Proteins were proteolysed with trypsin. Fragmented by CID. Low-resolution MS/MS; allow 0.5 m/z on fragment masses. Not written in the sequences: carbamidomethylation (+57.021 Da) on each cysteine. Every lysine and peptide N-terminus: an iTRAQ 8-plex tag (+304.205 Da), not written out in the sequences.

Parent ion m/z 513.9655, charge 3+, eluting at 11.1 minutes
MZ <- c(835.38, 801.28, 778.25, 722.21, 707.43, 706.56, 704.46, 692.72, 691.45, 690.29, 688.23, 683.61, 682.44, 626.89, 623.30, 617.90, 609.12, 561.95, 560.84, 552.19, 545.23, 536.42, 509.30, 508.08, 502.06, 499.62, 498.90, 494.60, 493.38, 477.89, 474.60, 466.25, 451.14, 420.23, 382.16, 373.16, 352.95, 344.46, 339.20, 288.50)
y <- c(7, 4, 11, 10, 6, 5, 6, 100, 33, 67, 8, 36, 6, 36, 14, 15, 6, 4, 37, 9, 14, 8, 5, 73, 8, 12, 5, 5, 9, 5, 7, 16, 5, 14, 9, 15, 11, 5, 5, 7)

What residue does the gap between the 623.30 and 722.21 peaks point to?
Gap of 98.91 observed, consistent with residue mass 99.07 for valine (V).

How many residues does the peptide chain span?
Length: 10 residues.

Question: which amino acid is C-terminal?
Arginine (R).

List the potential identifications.
DREIVATYLR 99%

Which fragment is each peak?
352.95: y6-H2O(2+) or b3(2+), 420.23: b1, 451.14: y3, 508.08: prec-H2O(3+), 536.42: b7-H2O(2+), 545.23: b7(2+), 552.19: y4, 560.84: y9(2+), 617.90: b8-H2O(2+), 623.30: y5, 626.89: b8(2+), 683.61: b9(2+), 688.23: b3-NH3, 722.21: y6, 835.38: y7

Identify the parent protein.
Alanine/arginine aminopeptidase (AAP1, P37898), residues 841 to 850.

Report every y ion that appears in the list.
y3, y4, y5, y6, y7 and y9.